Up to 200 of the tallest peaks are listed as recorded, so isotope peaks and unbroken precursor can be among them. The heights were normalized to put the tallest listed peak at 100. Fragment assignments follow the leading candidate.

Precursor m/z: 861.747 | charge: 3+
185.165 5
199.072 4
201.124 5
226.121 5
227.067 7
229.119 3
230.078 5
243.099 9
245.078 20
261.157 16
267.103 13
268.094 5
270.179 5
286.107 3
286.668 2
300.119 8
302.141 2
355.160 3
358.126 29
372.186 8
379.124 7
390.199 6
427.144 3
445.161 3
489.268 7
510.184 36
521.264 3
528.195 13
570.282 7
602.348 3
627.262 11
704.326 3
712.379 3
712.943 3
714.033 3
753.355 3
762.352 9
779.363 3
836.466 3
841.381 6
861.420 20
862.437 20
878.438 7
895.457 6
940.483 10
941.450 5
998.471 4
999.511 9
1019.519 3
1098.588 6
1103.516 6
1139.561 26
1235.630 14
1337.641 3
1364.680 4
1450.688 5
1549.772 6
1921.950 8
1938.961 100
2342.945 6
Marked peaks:
m/z 201.12: internal TV
m/z 227.07: internal ED-H2O
m/z 229.12: internal DL
m/z 243.10: b2
m/z 245.08: internal ED
m/z 261.16: y2
m/z 300.12: internal PSD
m/z 358.13: b3
m/z 372.19: y3-H2O
m/z 390.20: y3
m/z 427.14: b4-H2O
m/z 445.16: b4
m/z 489.27: y4
m/z 528.20: b5-H2O
m/z 602.35: y5
m/z 627.26: b6-H2O
m/z 704.33: internal PSDLYQ
m/z 836.47: y7
m/z 999.51: y8
m/z 1019.52: y17²⁺
m/z 1098.59: y9
m/z 1235.63: y10
m/z 1921.95: y16-NH3
m/z 1938.96: y16
Peptide: [+42.0106]-AEDSTVPSDLYQHVYSFLVENK (0.99)
Elemental formula: C116H171N27O40; Calculated monoisotopic mass: 2582.2177 Da; Share of listed intensity explained: 53%; Bonds covered: 13 of 21; Protein match: Nucleolar and coiled-body phosphoprotein 1 isoform X2 (nolc1, A0AB32T3A9); Organism: Danio rerio; Observed mass: 2582.219 Da; Order not fixed by the main ion series: A1-E2, P7-Q12, S16-F17, N21-K22

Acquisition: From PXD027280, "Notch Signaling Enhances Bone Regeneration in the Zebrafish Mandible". The sample comes from Danio rerio. Protease for the digest: trypsin. The data come from Q Exactive HF. The software merged each recognised isotope cluster into one peak at charge 1.